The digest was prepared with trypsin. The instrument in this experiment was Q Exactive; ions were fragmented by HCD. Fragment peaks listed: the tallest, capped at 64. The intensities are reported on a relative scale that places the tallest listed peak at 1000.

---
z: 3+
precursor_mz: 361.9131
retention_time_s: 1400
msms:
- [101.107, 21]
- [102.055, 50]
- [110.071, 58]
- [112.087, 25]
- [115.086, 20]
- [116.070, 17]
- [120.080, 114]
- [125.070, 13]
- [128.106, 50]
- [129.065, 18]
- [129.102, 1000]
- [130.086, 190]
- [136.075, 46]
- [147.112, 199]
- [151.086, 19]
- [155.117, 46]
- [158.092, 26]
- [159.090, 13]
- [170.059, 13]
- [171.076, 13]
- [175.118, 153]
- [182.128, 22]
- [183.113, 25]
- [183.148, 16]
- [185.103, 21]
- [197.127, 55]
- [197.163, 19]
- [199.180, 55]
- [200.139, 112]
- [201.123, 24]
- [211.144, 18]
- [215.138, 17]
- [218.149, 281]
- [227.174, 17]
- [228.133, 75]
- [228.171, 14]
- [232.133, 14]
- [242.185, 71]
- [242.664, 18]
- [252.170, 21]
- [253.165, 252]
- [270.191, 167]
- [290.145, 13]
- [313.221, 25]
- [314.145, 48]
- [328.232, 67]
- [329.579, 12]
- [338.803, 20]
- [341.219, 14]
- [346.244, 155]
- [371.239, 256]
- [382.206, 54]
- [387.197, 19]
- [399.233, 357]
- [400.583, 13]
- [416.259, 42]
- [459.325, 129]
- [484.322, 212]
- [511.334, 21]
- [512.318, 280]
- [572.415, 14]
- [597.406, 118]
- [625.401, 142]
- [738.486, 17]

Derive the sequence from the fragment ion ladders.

The 3+ precursor at m/z 361.9131 corresponds to a neutral mass of 1082.717 Da.

y ladder (C-terminus first), start = water + proton (19.018):
y1 147.112: +128.094 = K
y2 218.149: +71.037 = A
y3 346.244: +128.095 = K
y4 459.325: +113.081 = L/I
y5 572.415: +113.090 = L/I
MH+ - last y ion: 511.31 = a stretch that the mass alone does not identify

b series, read from the N-terminus, starting from a proton (1.007):
b2 270.191: +269.184 = a gap (could be L/I + R, in either order)
b3 399.233: +129.042 = E
b4 512.318: +113.085 = L/I
b5 625.401: +113.083 = L/I
b6 738.486: +113.085 = L/I
Subtracting water and the last b ion from MH+: 327.23 = a stretch that the mass alone does not identify

Together the steps give <gap 269.184>ELLLKAK, with each open stretch written as its mass. L is written for L/I.

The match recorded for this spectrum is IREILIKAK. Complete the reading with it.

Gap 269.184 -> IR (269.185)
Calculated mass 1082.718 Da; observed 1082.717 Da.

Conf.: almost certain
What each peak is: 129.102: y1-H2O | 399.233: b3 | 218.149: y2 | 512.318: b4 | 371.239: a3 | 253.165: b2-NH3 | 484.322: a4 | 147.112: y1 | 130.086: y1-NH3 | 270.191: b2 | 346.244: y3 | 625.401: b5 | 459.325: y4 | 597.406: a5 | 200.139: y2-H2O | 242.185: internal IK | 328.232: y3-H2O | 199.180: internal IL-CO | 382.206: b3-NH3 | 102.055: imm E | 112.087: imm R-NH3 | 313.221: internal IKA | 201.123: y2-NH3 | 101.107: imm K | 738.486: b6 | 227.174: internal IL | 572.415: y5